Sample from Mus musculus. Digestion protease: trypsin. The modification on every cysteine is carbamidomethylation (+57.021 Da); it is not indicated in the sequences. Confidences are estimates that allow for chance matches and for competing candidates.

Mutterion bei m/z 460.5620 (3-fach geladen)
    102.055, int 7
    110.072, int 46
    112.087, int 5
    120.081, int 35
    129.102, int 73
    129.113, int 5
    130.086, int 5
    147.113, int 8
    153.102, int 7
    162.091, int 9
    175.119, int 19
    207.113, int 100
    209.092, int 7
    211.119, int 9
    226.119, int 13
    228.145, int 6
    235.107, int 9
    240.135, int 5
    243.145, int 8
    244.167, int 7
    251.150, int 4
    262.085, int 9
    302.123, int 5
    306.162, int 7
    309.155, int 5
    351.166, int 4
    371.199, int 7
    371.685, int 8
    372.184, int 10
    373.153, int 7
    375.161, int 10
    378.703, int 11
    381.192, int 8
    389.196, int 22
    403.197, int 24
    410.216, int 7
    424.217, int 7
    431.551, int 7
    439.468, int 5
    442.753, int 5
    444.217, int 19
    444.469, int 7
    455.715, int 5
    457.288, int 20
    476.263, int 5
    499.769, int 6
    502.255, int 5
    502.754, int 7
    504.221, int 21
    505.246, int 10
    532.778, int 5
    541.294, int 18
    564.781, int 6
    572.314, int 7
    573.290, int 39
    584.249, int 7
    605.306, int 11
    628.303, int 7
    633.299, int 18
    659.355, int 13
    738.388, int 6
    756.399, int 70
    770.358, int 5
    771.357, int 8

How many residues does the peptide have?
Its length is 12 residues.

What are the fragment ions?
112.087	immonium R-NH3
120.081	immonium F
129.102	y_1-H2O
129.113	immonium R
130.086	y_1-NH3
147.113	y_1
207.113	a_2
235.107	b_2
244.167	y_2
378.703	y_7 2+
431.551	y_11 3+
442.753	y_8 2+
457.288	y_4
499.769	y_9 2+
541.294	y_10-CH4SO 2+
564.781	y_10-NH3 2+
572.314	y_5
573.290	y_10 2+
738.388	y_7-H2O
756.399	y_7

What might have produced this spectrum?
SFM[+15.9949]NKPSDGRPK
Probability correct: 0.99
Also possible: n/a